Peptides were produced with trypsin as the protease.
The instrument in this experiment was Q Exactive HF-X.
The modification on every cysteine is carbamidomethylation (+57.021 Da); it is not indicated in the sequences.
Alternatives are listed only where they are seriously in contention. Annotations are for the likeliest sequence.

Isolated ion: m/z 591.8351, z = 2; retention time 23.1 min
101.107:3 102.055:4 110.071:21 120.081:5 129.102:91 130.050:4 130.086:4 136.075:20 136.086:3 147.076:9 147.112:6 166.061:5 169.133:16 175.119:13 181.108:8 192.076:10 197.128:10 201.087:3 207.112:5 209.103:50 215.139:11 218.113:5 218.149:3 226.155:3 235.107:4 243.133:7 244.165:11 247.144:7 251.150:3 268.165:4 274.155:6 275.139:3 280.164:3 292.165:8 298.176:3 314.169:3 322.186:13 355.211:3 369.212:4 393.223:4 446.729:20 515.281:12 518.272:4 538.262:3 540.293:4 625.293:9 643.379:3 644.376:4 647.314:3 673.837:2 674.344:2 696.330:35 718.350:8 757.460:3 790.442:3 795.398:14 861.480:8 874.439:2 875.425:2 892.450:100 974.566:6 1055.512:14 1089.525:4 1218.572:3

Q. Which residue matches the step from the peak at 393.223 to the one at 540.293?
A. Peak-to-peak difference 147.070; matches phenylalanine (F), residue mass 147.068.

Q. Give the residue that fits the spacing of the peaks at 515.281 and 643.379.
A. The peaks are 128.098 apart, matching lysine (K) with residue mass 128.095.

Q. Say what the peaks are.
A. 101.11 (Imm-K); 110.07 (Imm-H); 120.08 (Imm-F); 130.05 (y1-NH3); 147.08 (y1); 181.11 (a2); 201.09 (y2-NH3); 209.10 (b2); 218.11 (y2); 280.16 (internal PTV-H2O); 298.18 (internal PTV); 322.19 (b3); 369.21 (internal PTVA); 393.22 (b4); 515.28 (y5); 540.29 (b5); 643.38 (y6); 790.44 (y7); 861.48 (y8); 974.57 (y9)

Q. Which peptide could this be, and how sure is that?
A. AHIAFKPTVAQ
Posterior probability: 99%

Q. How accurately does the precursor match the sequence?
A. The deviation from the calculated m/z of 591.8351 is 0.0 ppm.